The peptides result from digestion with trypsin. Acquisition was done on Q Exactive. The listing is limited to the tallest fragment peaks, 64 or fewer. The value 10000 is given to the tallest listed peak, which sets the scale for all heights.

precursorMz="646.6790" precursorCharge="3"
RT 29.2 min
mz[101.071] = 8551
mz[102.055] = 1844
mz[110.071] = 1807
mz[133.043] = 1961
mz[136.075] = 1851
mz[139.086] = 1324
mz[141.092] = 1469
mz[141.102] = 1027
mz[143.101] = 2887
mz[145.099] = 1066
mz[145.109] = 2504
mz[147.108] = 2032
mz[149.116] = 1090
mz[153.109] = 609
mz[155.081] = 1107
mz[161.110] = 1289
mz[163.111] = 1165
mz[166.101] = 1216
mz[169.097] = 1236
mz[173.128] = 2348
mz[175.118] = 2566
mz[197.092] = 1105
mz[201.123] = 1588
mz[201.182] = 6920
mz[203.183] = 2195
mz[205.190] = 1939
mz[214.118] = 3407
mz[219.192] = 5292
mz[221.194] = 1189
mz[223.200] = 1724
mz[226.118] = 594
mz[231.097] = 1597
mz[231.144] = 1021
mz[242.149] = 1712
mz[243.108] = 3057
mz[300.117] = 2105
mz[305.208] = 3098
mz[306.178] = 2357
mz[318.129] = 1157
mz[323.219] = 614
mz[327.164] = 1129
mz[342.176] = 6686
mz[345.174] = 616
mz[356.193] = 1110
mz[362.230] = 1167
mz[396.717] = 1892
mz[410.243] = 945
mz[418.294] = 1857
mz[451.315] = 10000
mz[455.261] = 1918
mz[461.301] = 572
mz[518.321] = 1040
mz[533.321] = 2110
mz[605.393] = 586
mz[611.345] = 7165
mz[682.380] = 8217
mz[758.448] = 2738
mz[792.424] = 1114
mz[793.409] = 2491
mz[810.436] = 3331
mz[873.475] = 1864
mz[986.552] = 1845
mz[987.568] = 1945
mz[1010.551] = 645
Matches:
#1 VNQIGSVTESIQAC(cam)K(itraq8), weak
#2 VNQIGSVTESLQAC(cam)K(itraq8), weak
Neutral mass: 1937.015 Da
Annotated peaks (top candidate):
mz[101.071] = 8551 (immonium Q)
mz[102.055] = 1844 (immonium E)
mz[110.071] = 1807 (?)
mz[133.043] = 1961 (immonium C(cam))
mz[136.075] = 1851 (?)
mz[139.086] = 1324 (?)
mz[141.092] = 1469 (?)
mz[141.102] = 1027 (?)
mz[143.101] = 2887 (?)
mz[145.099] = 1066 (?)
mz[145.109] = 2504 (?)
mz[147.108] = 2032 (?)
mz[149.116] = 1090 (?)
mz[153.109] = 609 (?)
mz[155.081] = 1107 (?)
mz[161.110] = 1289 (?)
mz[163.111] = 1165 (?)
mz[166.101] = 1216 (?)
mz[169.097] = 1236 (?)
mz[173.128] = 2348 (?)
mz[175.118] = 2566 (?)
mz[197.092] = 1105 (b2-17)
mz[201.123] = 1588 (?)
mz[201.182] = 6920 (?)
mz[203.183] = 2195 (?)
mz[205.190] = 1939 (?)
mz[214.118] = 3407 (b2)
mz[219.192] = 5292 (?)
mz[221.194] = 1189 (?)
mz[223.200] = 1724 (?)
mz[226.118] = 594 (?)
mz[231.097] = 1597 (?)
mz[231.144] = 1021 (?)
mz[242.149] = 1712 (?)
mz[243.108] = 3057 (?)
mz[300.117] = 2105 (int TES-18)
mz[305.208] = 3098 (?)
mz[306.178] = 2357 (y2^2)
mz[318.129] = 1157 (int TES)
mz[323.219] = 614 (?)
mz[327.164] = 1129 (?)
mz[342.176] = 6686 (b3)
mz[345.174] = 616 (int GSVT)
mz[356.193] = 1110 (int NQI)
mz[362.230] = 1167 (?)
mz[396.717] = 1892 (?)
mz[410.243] = 945 (?)
mz[418.294] = 1857 (?)
mz[451.315] = 10000 (y1)
mz[455.261] = 1918 (b4)
mz[461.301] = 572 (?)
mz[518.321] = 1040 (?)
mz[533.321] = 2110 (?)
mz[605.393] = 586 (?)
mz[611.345] = 7165 (y2)
mz[682.380] = 8217 (y3)
mz[758.448] = 2738 (?)
mz[792.424] = 1114 (y4-18)
mz[793.409] = 2491 (y4-17)
mz[810.436] = 3331 (y4)
mz[873.475] = 1864 (?)
mz[986.552] = 1845 (?)
mz[987.568] = 1945 (?)
mz[1010.551] = 645 (y6)